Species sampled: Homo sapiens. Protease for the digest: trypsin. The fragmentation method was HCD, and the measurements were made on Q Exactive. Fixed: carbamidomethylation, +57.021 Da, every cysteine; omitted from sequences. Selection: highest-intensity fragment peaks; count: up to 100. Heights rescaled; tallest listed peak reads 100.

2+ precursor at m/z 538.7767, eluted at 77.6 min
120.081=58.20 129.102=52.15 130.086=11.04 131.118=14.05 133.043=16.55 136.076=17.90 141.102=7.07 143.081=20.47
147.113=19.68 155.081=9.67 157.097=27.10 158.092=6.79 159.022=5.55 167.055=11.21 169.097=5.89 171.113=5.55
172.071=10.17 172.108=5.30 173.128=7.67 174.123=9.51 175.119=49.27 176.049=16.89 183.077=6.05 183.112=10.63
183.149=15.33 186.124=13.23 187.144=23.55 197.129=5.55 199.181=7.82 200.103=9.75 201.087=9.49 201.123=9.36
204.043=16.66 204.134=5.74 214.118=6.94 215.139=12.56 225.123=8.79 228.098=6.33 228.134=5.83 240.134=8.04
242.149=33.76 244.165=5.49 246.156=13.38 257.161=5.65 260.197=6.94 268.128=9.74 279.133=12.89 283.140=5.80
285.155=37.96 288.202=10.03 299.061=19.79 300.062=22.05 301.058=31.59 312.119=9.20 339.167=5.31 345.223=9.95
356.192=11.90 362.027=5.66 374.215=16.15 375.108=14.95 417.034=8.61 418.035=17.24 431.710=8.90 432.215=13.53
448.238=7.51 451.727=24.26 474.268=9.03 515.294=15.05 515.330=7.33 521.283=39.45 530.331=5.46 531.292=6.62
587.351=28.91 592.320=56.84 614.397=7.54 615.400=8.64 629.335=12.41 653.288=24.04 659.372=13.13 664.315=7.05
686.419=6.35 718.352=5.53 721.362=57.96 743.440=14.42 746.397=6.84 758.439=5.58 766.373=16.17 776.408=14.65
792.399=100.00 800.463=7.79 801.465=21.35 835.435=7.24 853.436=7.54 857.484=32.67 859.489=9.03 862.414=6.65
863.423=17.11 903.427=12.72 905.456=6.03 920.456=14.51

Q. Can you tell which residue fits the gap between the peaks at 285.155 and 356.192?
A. That is a gap of 71.037, so it matches alanine (A) (residue mass 71.037).

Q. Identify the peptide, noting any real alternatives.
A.
1. [Carbamyl]-LQAEAFQAR (fairly high)

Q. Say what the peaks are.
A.
mz,ion
792.399,y7
120.081,F immonium
721.362,y6
592.320,y5
129.102,a1
175.119,y1
521.283,y4
285.155,b2
157.097,b1
451.727,y8-H2O^2
374.215,y3
920.456,y8
246.156,y2
903.427,y8-NH3
356.192,b3
268.128,b2-NH3
158.092,y1-NH3
257.161,a2
339.167,b3-NH3

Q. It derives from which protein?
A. Apolipoprotein E (APOE, P02649), residues 270 to 278.

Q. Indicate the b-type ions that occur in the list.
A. b1, b2 and b3.